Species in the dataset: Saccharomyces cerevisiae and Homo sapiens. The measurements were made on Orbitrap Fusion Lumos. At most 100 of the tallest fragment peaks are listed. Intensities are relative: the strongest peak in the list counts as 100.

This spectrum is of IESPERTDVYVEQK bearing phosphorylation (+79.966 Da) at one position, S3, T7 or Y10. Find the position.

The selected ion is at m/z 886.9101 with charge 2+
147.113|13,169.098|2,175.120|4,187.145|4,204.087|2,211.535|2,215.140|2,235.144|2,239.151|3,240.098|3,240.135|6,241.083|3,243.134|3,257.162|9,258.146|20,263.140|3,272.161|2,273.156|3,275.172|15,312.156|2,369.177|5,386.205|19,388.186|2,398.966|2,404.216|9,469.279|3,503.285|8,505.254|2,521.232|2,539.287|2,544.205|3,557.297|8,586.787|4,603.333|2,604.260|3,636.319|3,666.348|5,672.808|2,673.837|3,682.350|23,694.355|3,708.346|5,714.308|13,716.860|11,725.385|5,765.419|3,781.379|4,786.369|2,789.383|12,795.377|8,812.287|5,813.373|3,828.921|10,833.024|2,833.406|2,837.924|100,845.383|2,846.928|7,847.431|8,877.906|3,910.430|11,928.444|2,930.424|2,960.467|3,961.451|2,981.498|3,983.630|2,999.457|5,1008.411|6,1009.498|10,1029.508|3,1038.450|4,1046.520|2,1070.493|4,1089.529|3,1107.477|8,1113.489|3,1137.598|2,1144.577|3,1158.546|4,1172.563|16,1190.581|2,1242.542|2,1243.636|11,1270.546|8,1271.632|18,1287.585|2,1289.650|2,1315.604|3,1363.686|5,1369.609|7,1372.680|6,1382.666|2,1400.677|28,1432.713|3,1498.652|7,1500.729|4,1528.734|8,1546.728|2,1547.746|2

S3 accounts for y11++ at 682.350, y8 at 981.498 and y11 at 1363.686, which T7 cannot do. y11++ at 682.350, b8 at 1008.411 and b9 at 1107.477 will fit S3 but will not fit Y10. Answer: S3 (IES(ph)PERTDVYVEQK).

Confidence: 99%
Explained peaks: 147.113 is y1; 215.140 is a2; 235.144 is internal-VY-CO; 243.134 is b2; 257.162 is y2-H2O; 258.146 is y2-NH3; 263.140 is internal-VY; 275.172 is y2; 312.156 is b3-H3PO4; 386.205 is y3-H2O; 404.216 is y3; 503.285 is y4; 505.254 is b9-H3PO4++; 586.787 is b10-H3PO4++; 636.319 is b11-H3PO4++; 666.348 is y5; 673.837 is y11-NH3++; 682.350 is y11++; 694.355 is b6-H3PO4; 716.860 is y12-H3PO4++; 765.419 is y6; 781.379 is y13-H3PO4++; 837.924 is p-H3PO4++; 877.906 is p-H2O++; 910.430 is b8-H3PO4; 981.498 is y8; 1008.411 is b8; 1009.498 is b9-H3PO4; 1107.477 is b9; 1137.598 is y9; 1172.563 is b10-H3PO4; 1242.542 is a10; 1270.546 is b10; 1271.632 is b11-H3PO4; 1363.686 is y11; 1369.609 is b11; 1400.677 is b12-H3PO4; 1432.713 is y12-H3PO4; 1498.652 is b12; 1528.734 is b13-H3PO4